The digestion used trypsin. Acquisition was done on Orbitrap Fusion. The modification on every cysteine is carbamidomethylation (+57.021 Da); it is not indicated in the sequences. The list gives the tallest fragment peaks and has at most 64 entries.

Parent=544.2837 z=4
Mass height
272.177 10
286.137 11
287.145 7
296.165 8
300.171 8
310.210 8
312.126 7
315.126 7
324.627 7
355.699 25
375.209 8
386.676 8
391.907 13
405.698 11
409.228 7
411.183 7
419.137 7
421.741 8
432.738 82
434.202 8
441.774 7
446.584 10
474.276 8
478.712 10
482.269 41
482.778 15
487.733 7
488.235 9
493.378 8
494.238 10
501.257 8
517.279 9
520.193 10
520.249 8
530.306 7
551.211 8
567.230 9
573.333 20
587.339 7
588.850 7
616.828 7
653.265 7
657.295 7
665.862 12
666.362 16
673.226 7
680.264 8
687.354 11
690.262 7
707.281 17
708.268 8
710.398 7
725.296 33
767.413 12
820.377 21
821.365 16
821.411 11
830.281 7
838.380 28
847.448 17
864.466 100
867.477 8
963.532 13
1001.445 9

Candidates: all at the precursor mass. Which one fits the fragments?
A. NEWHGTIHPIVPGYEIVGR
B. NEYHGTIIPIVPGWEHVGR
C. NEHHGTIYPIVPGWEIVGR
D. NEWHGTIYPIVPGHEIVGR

D = NEWHGTIYPIVPGHEIVGR. b and y ions that find a matching peak: 6 for A, 1 for B, 2 for C and 14 for D.

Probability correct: 99%
Interpreted peaks:
310.210 int PIV
355.699 y6^2
375.209 y7-H2O^2
411.183 b7-NH3^2
432.738 y8^2
482.269 y9^2
567.230 b4
573.333 y5
587.339 y11^2
687.354 y18^3
707.281 b6-H2O
708.268 b6-NH3
710.398 y6
725.296 b6
767.413 y7
820.377 b7-H2O
838.380 b7
847.448 y8-NH3
864.466 y8
963.532 y9
1001.445 b8